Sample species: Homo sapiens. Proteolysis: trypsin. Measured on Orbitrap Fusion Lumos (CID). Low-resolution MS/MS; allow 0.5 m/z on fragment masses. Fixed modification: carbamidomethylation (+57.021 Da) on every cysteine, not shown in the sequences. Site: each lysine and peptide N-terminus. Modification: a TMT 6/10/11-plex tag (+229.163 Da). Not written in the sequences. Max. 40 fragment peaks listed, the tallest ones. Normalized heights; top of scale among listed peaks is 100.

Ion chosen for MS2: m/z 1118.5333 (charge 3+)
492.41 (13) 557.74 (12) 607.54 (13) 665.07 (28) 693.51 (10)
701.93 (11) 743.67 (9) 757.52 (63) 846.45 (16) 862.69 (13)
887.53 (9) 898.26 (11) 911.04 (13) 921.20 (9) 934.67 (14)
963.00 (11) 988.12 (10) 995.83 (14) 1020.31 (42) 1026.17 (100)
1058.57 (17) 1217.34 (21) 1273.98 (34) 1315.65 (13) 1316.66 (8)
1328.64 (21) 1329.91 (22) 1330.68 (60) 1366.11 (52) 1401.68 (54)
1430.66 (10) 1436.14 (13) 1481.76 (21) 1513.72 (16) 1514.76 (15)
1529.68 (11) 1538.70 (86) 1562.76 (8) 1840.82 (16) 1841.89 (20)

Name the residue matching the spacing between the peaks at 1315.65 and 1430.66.
The gap comes to 115.01. The residue that fits is aspartate (D), residue mass 115.03.

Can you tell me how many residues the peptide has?
Residue count: 28.

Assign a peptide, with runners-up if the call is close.
EVLCDHMVDGQPLAEDSGLHIIAACNPY
Est. probability: 99%

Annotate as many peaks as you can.
b(6)++ = 492.41; b(7)++ = 557.74; b(8)++ = 607.54; b(9)++ = 665.07; b(10)++ = 693.51; b(11)++ = 757.52; b(5) = 846.45; b(13)++ = 862.69; b(14)++ = 898.26; b(23)+++ = 911.04; y(17)++ = 921.20; b(24)+++ = 934.67; b(25)+++ = 988.12; b(16)++ = 1020.31; b(26)+++ = 1026.17; y(9) = 1058.57; b(20)++ = 1217.34; b(21)++ = 1273.98; y(12) = 1315.65; y(12) iso1 = 1316.66; b(9) = 1328.64; b(23)++ = 1366.11; b(24)++ = 1401.68; y(13) = 1430.66; b(11) = 1513.72; b(11) iso1 = 1514.76; b(26)++ = 1538.70; y(17) = 1840.82; y(17) iso1 = 1841.89

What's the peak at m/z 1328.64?
Identity of m/z 1328.64: b(9) - the first 9 residues (EVLCDHMVD), charge 1+.

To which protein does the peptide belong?
E3 ubiquitin-protein ligase RNF213 (RNF213, Q63HN8), residues 2500 to 2527.

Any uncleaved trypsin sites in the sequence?
Zero.

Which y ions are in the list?
y9, y12, y13 and y17.